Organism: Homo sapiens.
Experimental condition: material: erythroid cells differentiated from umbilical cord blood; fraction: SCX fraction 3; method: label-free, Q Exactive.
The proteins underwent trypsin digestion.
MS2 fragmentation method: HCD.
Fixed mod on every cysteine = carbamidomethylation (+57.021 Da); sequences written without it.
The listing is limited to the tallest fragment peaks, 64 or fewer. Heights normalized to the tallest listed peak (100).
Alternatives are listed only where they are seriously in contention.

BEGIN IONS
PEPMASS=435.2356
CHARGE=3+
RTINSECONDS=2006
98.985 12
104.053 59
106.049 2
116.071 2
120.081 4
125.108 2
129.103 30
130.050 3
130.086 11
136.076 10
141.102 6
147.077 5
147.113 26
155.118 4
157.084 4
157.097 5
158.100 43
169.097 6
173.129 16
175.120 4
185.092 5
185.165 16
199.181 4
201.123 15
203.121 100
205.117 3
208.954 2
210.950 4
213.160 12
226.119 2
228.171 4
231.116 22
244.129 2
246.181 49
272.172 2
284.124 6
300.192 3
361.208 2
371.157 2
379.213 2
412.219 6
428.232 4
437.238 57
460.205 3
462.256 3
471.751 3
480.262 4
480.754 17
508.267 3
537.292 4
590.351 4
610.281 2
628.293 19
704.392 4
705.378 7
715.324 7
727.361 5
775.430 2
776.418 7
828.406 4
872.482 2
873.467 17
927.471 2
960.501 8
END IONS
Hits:
1. MVLSPADKTN(deam)VK (0.99)
PTMs: deamidation on N10 | Molecular formula: C56H98N14O19S | Calculated mass: 1302.6853 Da | Precursor error: -0.3 ppm | From protein: Hemoglobin subunit alpha (HBA1, P69905) | Position in protein: 1-12 | Species: Homo sapiens | Stretches of unproven order: M1-V2
Labelled peaks: 147.113 is y1, 246.181 is y2, 361.208 is y3, 462.256 is y4, 590.351 is y5, 705.378 is y6, 776.418 is y7, 873.467 is y8, 437.238 is y8++, 960.501 is y9, 480.754 is y9++, 537.292 is y10++, 231.116 is b2, 129.103 is y1-H2O, 130.086 is y1-NH3, 228.171 is y2-H2O, 428.232 is y8-H2O++, 471.751 is y9-H2O++, 203.121 is a2, 141.102 is PA-CO internal, 157.097 is SP-CO internal, 169.097 is PA internal, 173.129 is LS-CO internal, 185.092 is SP internal, 185.165 is VL-CO internal, 201.123 is LS internal, 213.160 is VL internal, 244.129 is DK internal, 284.124 is PAD internal, 300.192 is VLS internal, 371.157 is SPAD internal, 412.219 is PADK internal, 460.205 is DKTN(deam) internal, 628.293 is PADKTN(deam) internal, 104.053 is immonium M